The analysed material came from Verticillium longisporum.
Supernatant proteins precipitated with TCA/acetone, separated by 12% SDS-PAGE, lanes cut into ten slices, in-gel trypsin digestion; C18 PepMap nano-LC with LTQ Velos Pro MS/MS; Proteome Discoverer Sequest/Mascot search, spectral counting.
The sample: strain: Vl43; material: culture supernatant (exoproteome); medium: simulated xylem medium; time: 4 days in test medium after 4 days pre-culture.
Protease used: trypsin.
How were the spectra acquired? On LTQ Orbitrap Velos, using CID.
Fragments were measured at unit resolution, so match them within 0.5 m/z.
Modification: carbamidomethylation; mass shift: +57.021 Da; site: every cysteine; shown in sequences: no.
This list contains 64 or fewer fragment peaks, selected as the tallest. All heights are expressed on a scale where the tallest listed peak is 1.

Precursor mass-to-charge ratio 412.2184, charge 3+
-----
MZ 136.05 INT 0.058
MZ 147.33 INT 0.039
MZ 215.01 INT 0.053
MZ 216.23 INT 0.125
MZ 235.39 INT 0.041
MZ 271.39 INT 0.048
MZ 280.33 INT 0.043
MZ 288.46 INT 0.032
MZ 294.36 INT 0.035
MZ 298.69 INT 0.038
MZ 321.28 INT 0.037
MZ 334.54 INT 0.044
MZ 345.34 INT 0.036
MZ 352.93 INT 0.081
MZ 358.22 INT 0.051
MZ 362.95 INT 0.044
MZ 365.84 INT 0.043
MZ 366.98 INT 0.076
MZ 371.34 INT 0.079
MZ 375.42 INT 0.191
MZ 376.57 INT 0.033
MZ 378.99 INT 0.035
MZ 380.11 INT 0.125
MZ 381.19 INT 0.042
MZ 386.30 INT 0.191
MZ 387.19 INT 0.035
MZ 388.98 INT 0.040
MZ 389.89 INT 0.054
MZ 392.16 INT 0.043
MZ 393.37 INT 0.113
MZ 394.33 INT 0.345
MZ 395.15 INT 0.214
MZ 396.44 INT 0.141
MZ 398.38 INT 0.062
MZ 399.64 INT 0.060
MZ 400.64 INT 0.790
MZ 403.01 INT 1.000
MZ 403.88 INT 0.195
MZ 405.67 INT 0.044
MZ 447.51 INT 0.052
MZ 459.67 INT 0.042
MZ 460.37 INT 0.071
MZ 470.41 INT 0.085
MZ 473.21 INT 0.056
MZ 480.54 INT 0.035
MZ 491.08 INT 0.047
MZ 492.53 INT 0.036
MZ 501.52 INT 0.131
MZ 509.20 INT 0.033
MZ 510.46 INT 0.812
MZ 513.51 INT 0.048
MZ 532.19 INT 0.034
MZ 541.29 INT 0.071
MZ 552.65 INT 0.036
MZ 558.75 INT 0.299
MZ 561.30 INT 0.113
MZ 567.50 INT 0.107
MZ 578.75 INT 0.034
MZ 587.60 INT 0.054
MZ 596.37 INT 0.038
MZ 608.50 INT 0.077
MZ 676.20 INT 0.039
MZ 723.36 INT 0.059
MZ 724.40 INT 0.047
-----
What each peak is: 403.01 is y7^2+; 510.46 is y9^2+; 394.33 is y7-H2O^2+; 501.52 is y9-H2O^2+; 216.23 is b2; 567.50 is y10^2+; 470.41 is y4; 352.93 is y6^2+; 371.34 is y3; 147.33 is y1
Proposed peptide: TNTITYAVSHK
Est. probability: 99%
Other contenders: none
Chemical formula: C54H87N15O18
Order taken from the database: T3-I4, Y6-A7, S9-H10